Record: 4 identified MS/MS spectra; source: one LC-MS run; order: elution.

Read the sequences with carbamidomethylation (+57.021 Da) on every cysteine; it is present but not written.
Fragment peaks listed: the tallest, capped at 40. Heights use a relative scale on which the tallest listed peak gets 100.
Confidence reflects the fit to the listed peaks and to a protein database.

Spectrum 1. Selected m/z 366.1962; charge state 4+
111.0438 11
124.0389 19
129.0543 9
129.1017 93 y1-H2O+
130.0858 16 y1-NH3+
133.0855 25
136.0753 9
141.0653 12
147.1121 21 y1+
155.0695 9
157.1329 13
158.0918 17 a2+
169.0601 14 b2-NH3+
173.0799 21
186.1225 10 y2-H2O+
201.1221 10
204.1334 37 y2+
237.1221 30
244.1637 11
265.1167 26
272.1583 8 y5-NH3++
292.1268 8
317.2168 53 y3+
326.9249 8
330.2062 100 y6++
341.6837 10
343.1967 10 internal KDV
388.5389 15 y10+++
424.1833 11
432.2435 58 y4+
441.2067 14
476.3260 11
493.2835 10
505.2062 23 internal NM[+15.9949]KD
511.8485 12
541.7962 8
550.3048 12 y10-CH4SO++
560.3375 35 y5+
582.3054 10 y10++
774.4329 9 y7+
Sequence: NAINM[+15.9949]KDVKDLGK, probability 99%
Precursor error: -6.8 ppm
Share of listed intensity explained: 65%
Cleavages seen: 8 of 12
Protein match: Synaptotagmin-1 (SYT1, P21579)
Taxon: Homo sapiens
Stretches of unproven order: N1-I3, N4-K6

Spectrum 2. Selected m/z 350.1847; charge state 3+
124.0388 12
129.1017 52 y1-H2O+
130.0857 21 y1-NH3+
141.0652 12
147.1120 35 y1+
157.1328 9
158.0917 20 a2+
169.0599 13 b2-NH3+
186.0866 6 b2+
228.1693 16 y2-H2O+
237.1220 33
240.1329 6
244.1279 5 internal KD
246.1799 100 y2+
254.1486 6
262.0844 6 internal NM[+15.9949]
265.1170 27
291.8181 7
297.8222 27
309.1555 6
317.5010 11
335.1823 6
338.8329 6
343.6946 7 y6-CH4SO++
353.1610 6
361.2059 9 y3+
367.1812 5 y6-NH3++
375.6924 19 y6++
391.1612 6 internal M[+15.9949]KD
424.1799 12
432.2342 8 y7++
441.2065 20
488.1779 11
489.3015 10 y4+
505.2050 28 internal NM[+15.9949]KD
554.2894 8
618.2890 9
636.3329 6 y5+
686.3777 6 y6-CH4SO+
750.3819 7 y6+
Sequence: NAINM[+15.9949]KDVK, probability 99%
Precursor error: -5.7 ppm
Share of listed intensity explained: 62%
Cleavages seen: 7 of 8
Protein match: Synaptotagmin-1 (SYT1, P21579)
Taxon: Homo sapiens
Stretches of unproven order: N1-A2

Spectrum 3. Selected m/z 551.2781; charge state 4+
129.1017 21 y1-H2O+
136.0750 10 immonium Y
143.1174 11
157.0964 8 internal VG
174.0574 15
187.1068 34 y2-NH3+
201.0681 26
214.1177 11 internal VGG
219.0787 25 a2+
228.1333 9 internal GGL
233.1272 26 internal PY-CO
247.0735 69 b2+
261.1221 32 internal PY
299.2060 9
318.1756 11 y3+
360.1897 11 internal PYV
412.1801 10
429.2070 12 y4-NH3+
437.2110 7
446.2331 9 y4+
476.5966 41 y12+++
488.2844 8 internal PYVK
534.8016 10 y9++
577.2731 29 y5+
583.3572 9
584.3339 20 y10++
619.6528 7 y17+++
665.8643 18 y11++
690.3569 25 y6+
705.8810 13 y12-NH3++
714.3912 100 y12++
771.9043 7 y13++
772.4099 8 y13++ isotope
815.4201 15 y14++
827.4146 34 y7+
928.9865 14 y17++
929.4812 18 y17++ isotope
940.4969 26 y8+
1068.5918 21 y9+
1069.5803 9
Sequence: MDVGGLSDPYVKIHLMQNGK, probability 99%
Precursor error: -6.3 ppm
Share of listed intensity explained: 88%
Cleavages seen: 14 of 19
Stretches of unproven order: M1-D2, G4-L6, N18-K20

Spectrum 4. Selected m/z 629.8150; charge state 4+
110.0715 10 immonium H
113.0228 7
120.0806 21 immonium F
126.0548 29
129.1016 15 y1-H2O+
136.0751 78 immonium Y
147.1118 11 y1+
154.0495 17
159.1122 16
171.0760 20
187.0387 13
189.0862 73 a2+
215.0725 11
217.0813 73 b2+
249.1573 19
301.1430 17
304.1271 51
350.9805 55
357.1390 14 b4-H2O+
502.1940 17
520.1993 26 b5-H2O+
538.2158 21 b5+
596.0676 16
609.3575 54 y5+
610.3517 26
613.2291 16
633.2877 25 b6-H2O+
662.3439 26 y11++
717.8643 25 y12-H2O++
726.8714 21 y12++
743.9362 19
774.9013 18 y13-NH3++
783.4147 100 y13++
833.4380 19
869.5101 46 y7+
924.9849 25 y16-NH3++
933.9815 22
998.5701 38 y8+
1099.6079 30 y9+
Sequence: SEGTYLNSVIESHTEFIFTTIK, probability 90%
Precursor error: -6.9 ppm
Share of listed intensity explained: 66%
Cleavages seen: 10 of 21
Protein match: Isoleucine--tRNA ligase, cytoplasmic (IARS1, P41252)
Taxon: Homo sapiens
Stretches of unproven order: S1-E2, G3-Y5, L6-V9, S12-H13, F16-I17, F18-I21

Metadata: This one is from Homo sapiens. The protease here was trypsin. Frag. method: HCD.